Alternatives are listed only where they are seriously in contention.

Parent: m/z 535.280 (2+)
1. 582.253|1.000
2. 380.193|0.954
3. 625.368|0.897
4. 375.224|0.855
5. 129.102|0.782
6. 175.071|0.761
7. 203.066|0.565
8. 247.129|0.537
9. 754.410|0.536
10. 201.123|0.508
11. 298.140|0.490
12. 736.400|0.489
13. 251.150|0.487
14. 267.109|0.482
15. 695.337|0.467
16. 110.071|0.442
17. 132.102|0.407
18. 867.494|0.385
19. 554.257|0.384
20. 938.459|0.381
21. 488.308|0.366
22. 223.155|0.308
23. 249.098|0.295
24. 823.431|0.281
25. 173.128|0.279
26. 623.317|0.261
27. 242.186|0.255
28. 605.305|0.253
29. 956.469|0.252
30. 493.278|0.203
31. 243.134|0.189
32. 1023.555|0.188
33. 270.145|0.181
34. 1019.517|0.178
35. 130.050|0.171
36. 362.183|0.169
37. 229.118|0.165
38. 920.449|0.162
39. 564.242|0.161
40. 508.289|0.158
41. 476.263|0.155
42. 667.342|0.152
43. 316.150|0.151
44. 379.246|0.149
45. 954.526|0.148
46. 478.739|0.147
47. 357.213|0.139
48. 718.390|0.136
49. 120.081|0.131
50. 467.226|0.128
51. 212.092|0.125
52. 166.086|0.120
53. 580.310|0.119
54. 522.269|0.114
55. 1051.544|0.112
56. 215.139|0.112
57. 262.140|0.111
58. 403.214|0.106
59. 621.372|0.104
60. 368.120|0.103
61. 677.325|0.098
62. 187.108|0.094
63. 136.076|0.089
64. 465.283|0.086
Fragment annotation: {"y1": 132.102, "y2": 247.129, "y3": 375.224, "y4": 488.308, "y5": 625.368, "y6": 754.410, "y7": 867.494, "y8": 954.526, "b2": 203.066, "b3": 316.150, "b5": 582.253, "b6": 695.337, "b7": 823.431, "b8": 938.459, "y2-H2O": 229.118, "y3-H2O": 357.213, "y6-H2O": 736.400, "b3-H2O": 298.140, "b5-H2O": 564.242, "b6-H2O": 677.325, "b7-H2O 2+": 403.214, "b8-H2O": 920.449, "a2": 175.071, "a5": 554.257, "a6": 667.342, "internal SL-CO": 173.128, "internal SL": 201.123, "internal LE-CO": 215.139, "internal HI-CO": 223.155, "internal IK": 242.186, "internal LE": 243.134, "internal EH-H2O": 249.098, "internal HI": 251.150, "internal EH": 267.109, "internal LEH-H2O": 362.183, "internal HIK": 379.246, "internal LEH": 380.193, "internal SLEH": 467.226, "internal LEHI": 493.278, "internal EHIK": 508.289, "immonium H": 110.071}
Ranked matches:
- DSLEHIKDL (0.99)
Matched intensity: 79% | Protein: WD_REPEATS_REGION domain-containing protein (CELE_T02H6.1, A9D0C6) | Position in protein: 226-234 | Organism: Caenorhabditis elegans

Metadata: Sample: Caenorhabditis elegans. Sample details: strain: syp-4::ha(ie29); gfp::cosa-1(meIs8); genotype: HA-tagged SYP-4, GFP-tagged COSA-1; material: meiotic nuclei from germline; time: young adult (48 hours after L1); medium: peptone-enriched nematode growth medium with E. coli OP50; treatment: bait: anti-HA antibody (SYP-4::HA); extract: anti-HA immunoprecipitation, in-gel digestion. Enzyme used for proteolysis: chymotrypsin.